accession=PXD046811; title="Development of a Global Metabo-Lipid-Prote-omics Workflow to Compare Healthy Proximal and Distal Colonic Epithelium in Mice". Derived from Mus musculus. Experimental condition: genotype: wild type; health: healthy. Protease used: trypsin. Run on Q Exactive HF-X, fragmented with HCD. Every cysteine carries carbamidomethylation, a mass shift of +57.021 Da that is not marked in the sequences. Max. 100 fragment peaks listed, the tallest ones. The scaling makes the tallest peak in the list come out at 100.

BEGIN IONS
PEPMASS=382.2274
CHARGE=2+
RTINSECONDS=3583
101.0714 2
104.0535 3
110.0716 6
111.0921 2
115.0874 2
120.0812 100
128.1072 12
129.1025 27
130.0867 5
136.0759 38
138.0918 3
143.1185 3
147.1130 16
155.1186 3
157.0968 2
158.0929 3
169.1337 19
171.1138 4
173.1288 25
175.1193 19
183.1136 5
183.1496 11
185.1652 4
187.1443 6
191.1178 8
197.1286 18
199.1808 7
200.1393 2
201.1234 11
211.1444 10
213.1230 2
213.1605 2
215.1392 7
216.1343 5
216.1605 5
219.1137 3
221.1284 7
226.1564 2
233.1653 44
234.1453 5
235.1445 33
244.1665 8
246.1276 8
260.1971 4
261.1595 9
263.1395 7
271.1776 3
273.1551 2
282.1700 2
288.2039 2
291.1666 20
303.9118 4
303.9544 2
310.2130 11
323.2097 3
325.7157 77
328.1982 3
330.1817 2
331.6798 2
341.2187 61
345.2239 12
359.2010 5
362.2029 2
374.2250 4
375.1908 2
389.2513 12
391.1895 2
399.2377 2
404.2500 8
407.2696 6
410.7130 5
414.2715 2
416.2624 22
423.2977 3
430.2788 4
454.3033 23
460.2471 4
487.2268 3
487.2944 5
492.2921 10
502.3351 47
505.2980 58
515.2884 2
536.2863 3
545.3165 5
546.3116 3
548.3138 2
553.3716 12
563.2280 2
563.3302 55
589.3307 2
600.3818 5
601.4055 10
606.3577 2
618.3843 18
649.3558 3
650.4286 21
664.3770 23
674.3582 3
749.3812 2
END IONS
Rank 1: VTFAGLR (firm, 99%)
Modified residues: none | Calculated monoisotopic mass: 762.4388 Da | Error: +1.9 ppm | Share of listed intensity explained: 26% | Source protein: Epiplakin (Eppk1, Q8R0W0) | Location: 566-572 | Species: Mus musculus | Measured neutral mass: 762.440 Da | Residues the ladder does not order: none
Peak annotations:
* 175.12 = y1
* 288.20 = y2
* 345.22 = y3
* 416.26 = y4
* 563.33 = y5
* 282.17 = y5^2
* 664.38 = y6
* 201.12 = b2
* 589.33 = b6
* 158.09 = y1-NH3
* 271.18 = y2-NH3
* 328.20 = y3-NH3
* 399.24 = y4-NH3
* 183.11 = b2-H2O
* 330.18 = b3-H2O
* 173.13 = a2
* 120.08 = F immonium